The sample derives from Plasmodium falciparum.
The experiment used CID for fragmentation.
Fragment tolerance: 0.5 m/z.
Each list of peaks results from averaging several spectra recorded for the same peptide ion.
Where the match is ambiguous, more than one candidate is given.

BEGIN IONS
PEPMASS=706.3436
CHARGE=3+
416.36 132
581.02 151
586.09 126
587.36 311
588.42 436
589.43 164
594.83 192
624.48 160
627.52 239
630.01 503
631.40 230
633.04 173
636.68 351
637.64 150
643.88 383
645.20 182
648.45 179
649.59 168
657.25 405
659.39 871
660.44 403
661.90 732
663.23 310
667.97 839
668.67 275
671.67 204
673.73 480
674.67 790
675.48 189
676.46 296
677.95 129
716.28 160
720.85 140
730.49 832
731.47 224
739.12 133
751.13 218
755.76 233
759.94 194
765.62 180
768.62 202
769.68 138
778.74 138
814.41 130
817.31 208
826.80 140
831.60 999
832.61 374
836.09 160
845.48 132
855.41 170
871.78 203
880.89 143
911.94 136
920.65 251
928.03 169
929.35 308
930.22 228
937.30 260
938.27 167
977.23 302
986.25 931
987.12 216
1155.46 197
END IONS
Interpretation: ENIQYKS[+79.9663]DDITAASQIIK
Assignment confidence: 0.90
Other possibilities: ENIQY[+79.9663]KSDDITAASQIIK 0.05
Too few site-determining ions to place the modification firmly.
Molecular formula: C88H146N23O35P
Calculated mass: 2116.0089 Da
What each peak is for the first candidate: {"y8^2": 416.36, "b9^2": 587.36, "y5": 588.42, "y5 iso1": 589.43, "b10-98^2": 594.83, "b10^2": 643.88, "b5": 648.45, "y6": 659.39, "y6 iso1": 660.44, "y12^2": 671.67, "precursor-98^3": 673.73, "b13-98^2": 716.28, "y7": 730.49, "y7 iso1": 731.47, "b14-98^2": 759.94, "b13^2": 765.62, "y14^2": 817.31, "y8": 831.60, "y8 iso1": 832.61, "b7-98": 845.48, "y15^2 or b16-98^2": 880.89, "b16^2": 929.35, "b17-98^2 or y16^2": 937.30, "b17^2": 986.25}